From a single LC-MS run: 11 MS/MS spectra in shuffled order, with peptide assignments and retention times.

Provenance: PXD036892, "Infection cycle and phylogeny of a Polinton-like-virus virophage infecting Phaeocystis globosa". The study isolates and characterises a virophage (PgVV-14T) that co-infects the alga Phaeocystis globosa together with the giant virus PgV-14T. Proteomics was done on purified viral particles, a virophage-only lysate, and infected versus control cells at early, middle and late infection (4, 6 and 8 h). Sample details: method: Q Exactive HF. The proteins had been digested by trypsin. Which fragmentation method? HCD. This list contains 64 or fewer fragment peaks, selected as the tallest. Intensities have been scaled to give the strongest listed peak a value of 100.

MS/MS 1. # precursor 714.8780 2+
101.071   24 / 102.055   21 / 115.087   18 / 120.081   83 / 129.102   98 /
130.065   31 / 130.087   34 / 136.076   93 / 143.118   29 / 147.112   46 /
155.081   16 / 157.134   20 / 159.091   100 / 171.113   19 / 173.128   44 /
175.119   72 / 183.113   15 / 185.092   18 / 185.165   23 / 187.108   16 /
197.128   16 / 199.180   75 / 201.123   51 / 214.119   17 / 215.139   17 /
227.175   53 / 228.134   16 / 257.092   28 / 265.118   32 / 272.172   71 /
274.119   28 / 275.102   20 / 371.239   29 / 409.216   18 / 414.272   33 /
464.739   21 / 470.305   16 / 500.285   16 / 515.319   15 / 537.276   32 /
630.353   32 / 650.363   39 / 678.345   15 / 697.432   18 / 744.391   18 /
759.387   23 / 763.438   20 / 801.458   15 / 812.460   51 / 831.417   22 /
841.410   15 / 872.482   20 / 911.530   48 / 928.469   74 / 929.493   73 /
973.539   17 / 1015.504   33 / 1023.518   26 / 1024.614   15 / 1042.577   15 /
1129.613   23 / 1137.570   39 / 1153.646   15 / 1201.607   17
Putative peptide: AGM[+15.9949]ELVENVVVPR (confidence 99%)
Peak annotations:
* 101.071 = a2
* 102.055 = imm E
* 175.119 = y1
* 272.172 = y2
* 371.239 = y3
* 470.305 = y4
* 812.460 = y7
* 911.530 = y8
* 1024.614 = y9
* 1153.646 = y10
tR = 89.8 min

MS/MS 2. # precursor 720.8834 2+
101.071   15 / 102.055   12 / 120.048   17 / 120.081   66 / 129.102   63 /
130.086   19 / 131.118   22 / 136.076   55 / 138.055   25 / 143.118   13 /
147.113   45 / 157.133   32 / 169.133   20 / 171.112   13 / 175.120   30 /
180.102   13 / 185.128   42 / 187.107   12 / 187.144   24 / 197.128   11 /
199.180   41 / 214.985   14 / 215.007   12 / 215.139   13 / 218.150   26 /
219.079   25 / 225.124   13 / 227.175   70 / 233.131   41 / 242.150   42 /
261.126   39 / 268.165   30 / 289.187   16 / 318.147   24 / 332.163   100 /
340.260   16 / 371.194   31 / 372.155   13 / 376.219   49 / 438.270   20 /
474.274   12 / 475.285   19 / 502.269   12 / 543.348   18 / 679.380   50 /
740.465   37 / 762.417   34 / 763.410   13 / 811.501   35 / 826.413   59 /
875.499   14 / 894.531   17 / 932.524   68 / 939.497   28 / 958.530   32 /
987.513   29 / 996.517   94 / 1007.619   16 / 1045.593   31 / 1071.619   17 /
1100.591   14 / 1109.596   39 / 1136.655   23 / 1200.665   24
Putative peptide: LAM[+15.9949]LGIM[+15.9949]GFVSAAK (confidence 99%)
Peak annotations:
* 120.081 = imm F
* 129.102 = y1-H2O
* 130.086 = y1-NH3
* 147.113 = y1
* 157.133 = a2
* 185.128 = b2
* 218.150 = y2
* 268.165 = b3-CH4SO
* 289.187 = y3
* 318.147 = internal-M[+15.9949]LG
* 332.163 = b3
* 376.219 = y4
* 438.270 = b5-CH4SO
* 474.274 = a5
* 475.285 = y5
* 502.269 = b5
* 679.380 = y7
* 762.417 = y8-CH4SO
* 826.413 = y8
* 875.499 = y9-CH4SO
* 932.524 = y10-CH4SO
* 939.497 = y9
* 996.517 = y10
* 1109.596 = y11
tR = 102.6 min

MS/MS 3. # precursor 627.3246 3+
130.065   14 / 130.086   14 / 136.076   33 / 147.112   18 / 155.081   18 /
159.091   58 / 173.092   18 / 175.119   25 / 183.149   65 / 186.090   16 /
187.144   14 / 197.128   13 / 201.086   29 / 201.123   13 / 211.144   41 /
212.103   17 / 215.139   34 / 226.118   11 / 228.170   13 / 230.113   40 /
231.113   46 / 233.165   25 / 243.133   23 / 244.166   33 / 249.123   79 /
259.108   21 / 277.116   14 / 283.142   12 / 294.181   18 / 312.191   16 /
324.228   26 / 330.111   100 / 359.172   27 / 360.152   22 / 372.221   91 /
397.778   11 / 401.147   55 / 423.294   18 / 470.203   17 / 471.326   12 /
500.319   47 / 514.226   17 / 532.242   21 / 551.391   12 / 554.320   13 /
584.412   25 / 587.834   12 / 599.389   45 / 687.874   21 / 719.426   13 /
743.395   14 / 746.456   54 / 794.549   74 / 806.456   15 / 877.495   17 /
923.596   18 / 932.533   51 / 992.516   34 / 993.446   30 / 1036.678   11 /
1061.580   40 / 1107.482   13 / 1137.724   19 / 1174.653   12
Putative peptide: EFTQAEIEWFVKPGAK (confidence 99%)
Peak annotations:
* 130.086 = y1-NH3
* 147.112 = y1
* 159.091 = imm W
* 201.123 = y2-NH3
* 226.118 = internal-PGA
* 249.123 = a2
* 259.108 = b2-H2O
* 277.116 = b2
* 360.152 = b3-H2O
* 372.221 = y4
* 500.319 = y5
* 587.834 = y10++
* 599.389 = y6
* 687.874 = y12++
* 743.395 = y13-NH3++
* 746.456 = y7
* 932.533 = y8
* 1061.580 = y9
* 1174.653 = y10
tR = 118.3 min

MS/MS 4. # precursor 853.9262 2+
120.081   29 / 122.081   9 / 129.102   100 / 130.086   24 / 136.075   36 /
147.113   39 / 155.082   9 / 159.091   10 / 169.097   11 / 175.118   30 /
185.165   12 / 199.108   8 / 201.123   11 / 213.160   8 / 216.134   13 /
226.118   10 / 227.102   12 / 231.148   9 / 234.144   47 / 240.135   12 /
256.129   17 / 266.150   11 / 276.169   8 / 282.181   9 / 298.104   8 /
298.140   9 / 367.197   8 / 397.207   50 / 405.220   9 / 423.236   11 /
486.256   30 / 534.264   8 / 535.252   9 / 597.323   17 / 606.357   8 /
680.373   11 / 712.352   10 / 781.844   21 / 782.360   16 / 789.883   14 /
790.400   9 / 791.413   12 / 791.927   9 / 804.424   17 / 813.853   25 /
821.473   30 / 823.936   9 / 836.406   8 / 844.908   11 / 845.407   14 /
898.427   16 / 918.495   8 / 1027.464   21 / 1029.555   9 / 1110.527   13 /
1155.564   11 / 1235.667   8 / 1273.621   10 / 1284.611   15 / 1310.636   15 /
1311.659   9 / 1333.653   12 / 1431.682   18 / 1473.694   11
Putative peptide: KFFEKEWDTVYSK (confidence 99%)
Peak annotations:
* 120.081 = imm F
* 129.102 = y1-H2O
* 130.086 = y1-NH3
* 136.075 = imm Y
* 147.113 = y1
* 159.091 = imm W
* 201.123 = internal-TV
* 216.134 = y2-H2O
* 234.144 = y2
* 276.169 = b2
* 397.207 = y3
* 405.220 = b6++
* 423.236 = b3
* 534.264 = b4-H2O
* 535.252 = b4-NH3
* 597.323 = y5
* 680.373 = b5
* 712.352 = y6
* 789.883 = y12++
* 791.413 = b6-H2O
* 844.908 = precursor-H2O++
* 845.407 = precursor-NH3++
* 898.427 = y7
* 1027.464 = y8
* 1110.527 = b8
* 1155.564 = y9
* 1284.611 = y10
* 1310.636 = b10
* 1431.682 = y11
* 1473.694 = b11
tR = 71.9 min

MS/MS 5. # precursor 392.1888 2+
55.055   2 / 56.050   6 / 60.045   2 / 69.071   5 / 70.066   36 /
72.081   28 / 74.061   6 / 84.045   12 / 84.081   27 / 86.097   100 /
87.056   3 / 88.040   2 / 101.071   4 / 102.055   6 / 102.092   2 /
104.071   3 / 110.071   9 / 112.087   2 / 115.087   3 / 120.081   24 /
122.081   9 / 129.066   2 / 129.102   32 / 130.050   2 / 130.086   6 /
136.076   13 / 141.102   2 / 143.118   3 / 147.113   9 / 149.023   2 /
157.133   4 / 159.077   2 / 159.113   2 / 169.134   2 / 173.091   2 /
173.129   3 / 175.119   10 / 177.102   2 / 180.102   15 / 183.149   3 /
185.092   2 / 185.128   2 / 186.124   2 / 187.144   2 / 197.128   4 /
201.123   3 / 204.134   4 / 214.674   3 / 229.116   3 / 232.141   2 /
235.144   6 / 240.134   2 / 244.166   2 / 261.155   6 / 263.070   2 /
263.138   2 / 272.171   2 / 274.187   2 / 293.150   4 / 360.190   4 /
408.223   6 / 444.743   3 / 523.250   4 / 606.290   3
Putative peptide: IM[+15.9949]DFGGK (confidence 99%)
Peak annotations:
* 84.081 = imm K-NH3
* 86.097 = imm L/I
* 88.040 = imm D
* 120.081 = imm F
* 129.102 = y1-H2O
* 130.086 = y1-NH3
* 147.113 = y1
* 186.124 = y2-H2O
* 197.128 = b2-CH4SO
* 204.134 = y2
* 261.155 = y3
* 360.190 = precursor-CH4SO++
* 408.223 = y4
* 523.250 = y5
* 606.290 = y6-CH4SO
tR = 21.8 min

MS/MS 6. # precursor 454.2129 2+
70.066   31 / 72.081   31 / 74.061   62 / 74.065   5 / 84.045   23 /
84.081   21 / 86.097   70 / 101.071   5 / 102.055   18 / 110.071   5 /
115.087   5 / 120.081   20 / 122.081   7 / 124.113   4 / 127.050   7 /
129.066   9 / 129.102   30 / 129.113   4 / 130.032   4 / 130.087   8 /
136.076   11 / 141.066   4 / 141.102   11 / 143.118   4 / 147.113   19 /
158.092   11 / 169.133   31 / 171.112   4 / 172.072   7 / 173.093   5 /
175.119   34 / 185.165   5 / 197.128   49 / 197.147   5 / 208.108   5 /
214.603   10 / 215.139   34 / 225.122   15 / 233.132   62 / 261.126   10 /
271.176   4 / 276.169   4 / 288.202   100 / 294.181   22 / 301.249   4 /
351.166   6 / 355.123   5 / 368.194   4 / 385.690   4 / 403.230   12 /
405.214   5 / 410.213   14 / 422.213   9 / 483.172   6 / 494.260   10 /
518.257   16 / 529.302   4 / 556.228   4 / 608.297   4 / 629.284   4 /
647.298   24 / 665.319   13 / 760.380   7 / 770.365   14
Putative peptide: M[+15.9949]LEDDLR (confidence 99%)
Peak annotations:
* 84.045 = imm E-H2O
* 86.097 = imm L/I
* 102.055 = imm E
* 129.113 = imm R
* 158.092 = y1-NH3
* 175.119 = y1
* 197.128 = b2-CH4SO
* 233.132 = a2
* 261.126 = b2
* 271.176 = y2-NH3
* 288.202 = y2
* 403.230 = y3
* 422.213 = precursor-CH4SO++
* 518.257 = y4
* 556.228 = b5-CH4SO
* 629.284 = y5-H2O
* 647.298 = y5
* 760.380 = y6
tR = 30.0 min

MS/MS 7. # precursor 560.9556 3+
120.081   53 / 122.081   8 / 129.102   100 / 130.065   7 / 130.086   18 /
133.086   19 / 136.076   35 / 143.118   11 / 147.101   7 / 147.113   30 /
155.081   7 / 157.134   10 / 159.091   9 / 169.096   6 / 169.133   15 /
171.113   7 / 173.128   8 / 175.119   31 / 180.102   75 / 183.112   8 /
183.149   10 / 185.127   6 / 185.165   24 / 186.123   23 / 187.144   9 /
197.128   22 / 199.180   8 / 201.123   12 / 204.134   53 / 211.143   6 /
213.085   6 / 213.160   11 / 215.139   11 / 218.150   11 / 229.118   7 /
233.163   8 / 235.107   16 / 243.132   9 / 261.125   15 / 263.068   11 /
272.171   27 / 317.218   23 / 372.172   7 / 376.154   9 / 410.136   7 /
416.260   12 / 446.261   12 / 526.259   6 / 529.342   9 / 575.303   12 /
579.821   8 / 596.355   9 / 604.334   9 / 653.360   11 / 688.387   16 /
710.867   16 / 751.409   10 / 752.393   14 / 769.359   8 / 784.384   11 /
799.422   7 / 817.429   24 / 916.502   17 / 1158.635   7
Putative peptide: IM[+15.9949]DFGGKVELEEIGK (confidence 99%)
Peak annotations:
* 120.081 = imm F
* 129.102 = y1-H2O
* 130.086 = y1-NH3
* 147.113 = y1
* 186.123 = y2-H2O
* 197.128 = b2-CH4SO
* 204.134 = y2
* 261.125 = b2
* 317.218 = y3
* 376.154 = b3
* 410.136 = internal-M[+15.9949]DF
* 446.261 = y4
* 575.303 = y5
* 579.821 = y11++
* 653.360 = y12++
* 688.387 = y6
* 710.867 = y13++
* 784.384 = y14++
* 799.422 = y7-H2O
* 817.429 = y7
* 916.502 = y8
* 1158.635 = y11
tR = 81.6 min

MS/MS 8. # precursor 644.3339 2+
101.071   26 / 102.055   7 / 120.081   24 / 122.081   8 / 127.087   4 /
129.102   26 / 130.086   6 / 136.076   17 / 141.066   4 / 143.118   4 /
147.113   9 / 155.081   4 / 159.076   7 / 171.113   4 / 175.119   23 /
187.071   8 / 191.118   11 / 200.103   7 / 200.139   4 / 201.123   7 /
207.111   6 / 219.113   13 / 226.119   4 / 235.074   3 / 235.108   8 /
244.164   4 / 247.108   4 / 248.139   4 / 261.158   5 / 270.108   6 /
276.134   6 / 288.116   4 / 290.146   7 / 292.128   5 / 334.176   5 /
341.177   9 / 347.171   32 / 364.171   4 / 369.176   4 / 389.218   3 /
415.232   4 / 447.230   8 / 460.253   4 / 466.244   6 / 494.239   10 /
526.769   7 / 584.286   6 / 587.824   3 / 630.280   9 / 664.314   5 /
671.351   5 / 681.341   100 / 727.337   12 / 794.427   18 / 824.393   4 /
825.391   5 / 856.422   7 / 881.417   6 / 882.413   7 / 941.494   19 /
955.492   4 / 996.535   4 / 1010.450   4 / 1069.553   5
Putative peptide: FAQFLPHSQGR (confidence 99%)
Peak annotations:
* 101.071 = imm Q
* 120.081 = imm F
* 175.119 = y1
* 191.118 = a2
* 200.103 = internal-AQ
* 219.113 = b2
* 248.139 = internal-QF-CO
* 261.158 = internal-FL
* 276.134 = internal-QF
* 341.177 = y6++
* 347.171 = b3
* 389.218 = internal-QFL
* 447.230 = y4
* 460.253 = internal-AQFL
* 466.244 = a4
* 494.239 = b4
* 526.769 = y9-NH3++
* 584.286 = y5
* 664.314 = y6-NH3
* 681.341 = y6
* 794.427 = y7
* 941.494 = y8
* 1069.553 = y9
tR = 50.8 min

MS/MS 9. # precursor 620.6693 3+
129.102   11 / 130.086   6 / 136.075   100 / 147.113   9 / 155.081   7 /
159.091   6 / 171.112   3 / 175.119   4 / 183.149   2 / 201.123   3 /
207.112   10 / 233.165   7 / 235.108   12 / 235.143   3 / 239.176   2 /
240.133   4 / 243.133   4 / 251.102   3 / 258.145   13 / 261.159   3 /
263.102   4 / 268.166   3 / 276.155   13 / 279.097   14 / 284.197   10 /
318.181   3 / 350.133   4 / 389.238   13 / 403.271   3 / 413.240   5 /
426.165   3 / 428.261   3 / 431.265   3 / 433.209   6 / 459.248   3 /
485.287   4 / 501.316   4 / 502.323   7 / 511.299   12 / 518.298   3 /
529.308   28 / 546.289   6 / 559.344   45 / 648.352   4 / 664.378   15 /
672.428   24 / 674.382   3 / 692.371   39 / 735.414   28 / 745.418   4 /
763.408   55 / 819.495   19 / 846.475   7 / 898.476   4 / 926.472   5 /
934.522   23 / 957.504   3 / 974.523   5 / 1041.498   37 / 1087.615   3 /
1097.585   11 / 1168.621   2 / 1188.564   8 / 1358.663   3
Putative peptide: RIGTTYAYDFIGLIEK (confidence 99%)
Peak annotations:
* 129.102 = y1-H2O
* 130.086 = y1-NH3
* 136.075 = imm Y
* 147.113 = y1
* 171.112 = internal-IG
* 207.112 = internal-YA-CO
* 233.165 = internal-FI-CO
* 235.108 = internal-YA
* 243.133 = internal-IE
* 251.102 = internal-YD-CO
* 258.145 = y2-H2O
* 261.159 = internal-FI
* 263.102 = internal-DF
* 276.155 = y2
* 279.097 = internal-YD
* 284.197 = internal-IGL
* 318.181 = internal-FIG
* 350.133 = internal-AYD
* 389.238 = y3
* 413.240 = internal-GLIE
* 426.165 = internal-YDF
* 428.261 = b4
* 431.265 = internal-FIGL
* 433.209 = internal-DFIG
* 459.248 = y8-NH3++
* 501.316 = a5
* 502.323 = y4
* 511.299 = b5-H2O
* 529.308 = b5
* 559.344 = y5
* 664.378 = a6
* 672.428 = y6
* 692.371 = b6
* 735.414 = a7
* 763.408 = b7
* 819.495 = y7
* 898.476 = a8
* 926.472 = b8
* 934.522 = y8
* 1041.498 = b9
* 1097.585 = y9
* 1168.621 = y10
* 1188.564 = b10
* 1358.663 = b12
tR = 131.5 min

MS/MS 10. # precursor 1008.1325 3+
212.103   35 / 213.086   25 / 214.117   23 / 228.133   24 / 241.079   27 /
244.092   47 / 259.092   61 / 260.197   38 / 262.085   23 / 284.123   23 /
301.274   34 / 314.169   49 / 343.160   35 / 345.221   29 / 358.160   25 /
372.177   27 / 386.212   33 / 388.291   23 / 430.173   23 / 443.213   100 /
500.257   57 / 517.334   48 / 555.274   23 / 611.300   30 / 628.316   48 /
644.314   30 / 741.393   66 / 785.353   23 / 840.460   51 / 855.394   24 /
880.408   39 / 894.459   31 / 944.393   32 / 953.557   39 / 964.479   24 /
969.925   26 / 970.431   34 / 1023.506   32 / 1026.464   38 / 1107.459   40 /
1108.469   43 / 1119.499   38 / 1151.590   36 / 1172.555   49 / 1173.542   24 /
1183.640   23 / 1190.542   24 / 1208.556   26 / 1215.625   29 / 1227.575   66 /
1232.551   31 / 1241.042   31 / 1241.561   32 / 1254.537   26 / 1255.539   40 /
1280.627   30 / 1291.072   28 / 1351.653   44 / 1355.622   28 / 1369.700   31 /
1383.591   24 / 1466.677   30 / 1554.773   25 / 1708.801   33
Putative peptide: ALEEVNEWLDDNQDAEKEDFDEKLK (confidence 99%)
Peak annotations:
* 260.197 = y2
* 314.169 = b3
* 343.160 = internal-EVN
* 358.160 = internal-EEV
* 372.177 = internal-LEE
* 388.291 = y3
* 430.173 = internal-NEW
* 443.213 = b4
* 517.334 = y4
* 785.353 = b7
* 894.459 = y7
* 969.925 = y16++
* 970.431 = y16++ iso1
* 1023.506 = y8
* 1026.464 = y17++
* 1119.499 = y18++
* 1151.590 = y9
* 1232.551 = y20-NH3++
* 1241.042 = y20++
* 1280.627 = y10
* 1351.653 = y11
* 1466.677 = y12
* 1708.801 = y14
tR = 108.7 min

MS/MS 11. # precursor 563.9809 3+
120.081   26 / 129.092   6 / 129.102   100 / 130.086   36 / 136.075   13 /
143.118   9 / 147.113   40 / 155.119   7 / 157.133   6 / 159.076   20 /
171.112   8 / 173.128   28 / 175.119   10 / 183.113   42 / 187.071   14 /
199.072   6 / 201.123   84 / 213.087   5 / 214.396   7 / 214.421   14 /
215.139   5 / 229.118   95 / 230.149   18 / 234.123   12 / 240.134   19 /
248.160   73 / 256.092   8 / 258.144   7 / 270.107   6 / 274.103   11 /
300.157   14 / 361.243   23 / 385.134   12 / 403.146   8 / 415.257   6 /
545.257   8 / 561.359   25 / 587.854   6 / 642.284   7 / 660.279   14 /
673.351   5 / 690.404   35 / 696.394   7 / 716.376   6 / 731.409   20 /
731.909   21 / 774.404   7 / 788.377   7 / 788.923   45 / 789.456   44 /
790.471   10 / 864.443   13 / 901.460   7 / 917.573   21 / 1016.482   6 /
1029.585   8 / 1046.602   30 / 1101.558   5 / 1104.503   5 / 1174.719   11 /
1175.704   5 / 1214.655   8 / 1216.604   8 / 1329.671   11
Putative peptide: IDASEKEKVESLLTK (confidence 99%)
Peak annotations:
* 129.102 = y1-H2O
* 130.086 = y1-NH3
* 147.113 = y1
* 159.076 = internal-AS
* 187.071 = internal-DA
* 201.123 = a2
* 215.139 = internal-LT
* 229.118 = b2
* 230.149 = y2-H2O
* 240.134 = internal-EK-H2O
* 248.160 = y2
* 256.092 = internal-DAS-H2O
* 258.144 = internal-EK
* 274.103 = internal-DAS
* 300.157 = b3
* 361.243 = y3
* 403.146 = internal-DASE
* 415.257 = internal-SLLT
* 561.359 = y5
* 587.854 = y10++
* 690.404 = y6
* 731.409 = y13++
* 731.909 = y13++ iso1
* 788.923 = y14++
* 901.460 = b8
* 917.573 = y8
* 1029.585 = y9-NH3
* 1046.602 = y9
* 1216.604 = b11
tR = 76.0 min